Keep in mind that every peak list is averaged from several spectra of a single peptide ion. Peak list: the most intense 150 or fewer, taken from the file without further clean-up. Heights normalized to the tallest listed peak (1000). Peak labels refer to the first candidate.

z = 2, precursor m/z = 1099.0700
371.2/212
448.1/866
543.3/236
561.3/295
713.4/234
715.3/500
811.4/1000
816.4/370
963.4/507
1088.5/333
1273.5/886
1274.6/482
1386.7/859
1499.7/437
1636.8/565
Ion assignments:
811.4  b8
1273.5  y11
448.1  b5
1386.7  y12
1636.8  y14
963.4  y9
715.3  y7
1274.6  y11 13C
1499.7  y13
816.4  y8
561.3  b6
543.3  b6-H2O
Sequences that fit:
* TGFAAIHLIYFFTAGPDEVK [fairly high, 90%]
Molecular formula: C106H153N23O28
Theoretical neutral mass: 2196.1255 Da

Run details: The sample comes from Zea mays. Fragmentation was done with HCD. Fragments were measured at unit resolution, so match them within 0.5 m/z.